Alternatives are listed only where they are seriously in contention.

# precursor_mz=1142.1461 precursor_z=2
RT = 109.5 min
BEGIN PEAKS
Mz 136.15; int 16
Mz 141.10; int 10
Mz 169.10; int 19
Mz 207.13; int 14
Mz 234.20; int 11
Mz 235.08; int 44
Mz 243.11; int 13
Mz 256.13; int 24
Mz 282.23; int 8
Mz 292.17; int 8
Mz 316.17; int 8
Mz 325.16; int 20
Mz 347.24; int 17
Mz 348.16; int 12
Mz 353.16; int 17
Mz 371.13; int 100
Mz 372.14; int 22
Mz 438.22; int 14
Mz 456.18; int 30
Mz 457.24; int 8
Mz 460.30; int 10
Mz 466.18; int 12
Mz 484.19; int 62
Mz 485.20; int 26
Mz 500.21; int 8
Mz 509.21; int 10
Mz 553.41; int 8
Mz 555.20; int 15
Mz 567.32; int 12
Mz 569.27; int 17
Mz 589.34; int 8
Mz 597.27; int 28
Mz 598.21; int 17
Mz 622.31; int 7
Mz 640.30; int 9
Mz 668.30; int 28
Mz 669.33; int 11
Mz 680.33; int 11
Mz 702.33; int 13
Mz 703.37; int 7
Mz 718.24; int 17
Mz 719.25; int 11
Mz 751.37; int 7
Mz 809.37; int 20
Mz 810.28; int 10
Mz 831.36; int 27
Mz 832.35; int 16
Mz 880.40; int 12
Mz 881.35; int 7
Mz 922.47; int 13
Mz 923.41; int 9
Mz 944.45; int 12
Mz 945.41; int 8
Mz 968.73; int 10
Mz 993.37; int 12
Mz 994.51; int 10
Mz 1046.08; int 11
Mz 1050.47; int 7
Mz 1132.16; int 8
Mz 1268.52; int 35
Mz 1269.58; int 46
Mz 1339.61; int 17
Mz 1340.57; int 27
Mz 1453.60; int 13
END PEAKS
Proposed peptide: YALPASDIIAPNLIELEILSK - 99%
Chemical formula: C106H175N23O32
Error: +0.1 ppm
Share of listed intensity explained: 21%
Bond coverage: 8 of 20
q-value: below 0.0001
Order taken from the database: Y1-A2, P4-D7, I8-A10, P11-E15, L19-K21
Peaks accounted for: 347.24 = y3, 460.30 = y4, 589.34 = y5, 702.33 = y6, 1268.52 = y11, 968.73 = y18^2+, 235.08 = b2, 718.24 = b7, 207.13 = a2, 831.36 = b8 or y7, 944.45 = b9 or y8, 1339.61 = b13 or y12, 703.37 = y6 M+1

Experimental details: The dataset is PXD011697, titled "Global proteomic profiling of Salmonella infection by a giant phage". Organism(s): Salmonella phage SPN3US. Sample conditions: material: cells; medium: M9CA medium with glucose. The proteins underwent trypsin digestion. Acquired on Orbitrap Fusion Lumos. The fragment scans are low resolution (about ±0.5 m/z).